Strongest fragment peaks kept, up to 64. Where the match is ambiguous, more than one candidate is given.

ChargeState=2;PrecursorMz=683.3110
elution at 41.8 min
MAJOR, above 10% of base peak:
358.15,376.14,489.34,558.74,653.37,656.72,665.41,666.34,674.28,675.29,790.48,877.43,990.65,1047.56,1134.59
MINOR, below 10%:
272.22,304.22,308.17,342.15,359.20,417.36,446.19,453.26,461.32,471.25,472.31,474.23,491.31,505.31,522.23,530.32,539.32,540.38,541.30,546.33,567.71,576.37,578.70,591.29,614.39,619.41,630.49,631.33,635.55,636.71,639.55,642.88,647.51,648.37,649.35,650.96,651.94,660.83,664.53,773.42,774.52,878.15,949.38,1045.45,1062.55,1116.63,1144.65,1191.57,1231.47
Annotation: y2+ (304.22), b4-H2O+ (358.15), b4+ (376.14), y3+ (417.36), a5+ (461.32), b5-H2O+ (471.25), b5+ (489.34), y4+ (546.33), y10-H2O++ (558.74), b6+ (576.37), p-H2O++ (674.28), y6-NH3+ (773.42), y6+ (790.48), y7+ (877.43), b9+ (949.38), y8+ (990.65), y9+ (1047.56), b10+ (1062.55), y10-H2O+ (1116.63), y10+ (1134.59), b11+ (1191.57)
First choice: [Carbamidomethyl]-SSSGLSDEEIER - 0.40; else none of these - 0.60
Neutral mass: 1364.607 Da

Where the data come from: This one is from Bacillus subtilis subsp. subtilis str. 168. Recorded for this sample: strain: 168 trp+; material: cells; extract: trypsin digest; method: LTQ Orbitrap Elite, CID. Digestion: trypsin. Fragmentation technique: CID. Fragment m/z values are accurate only to about 0.5.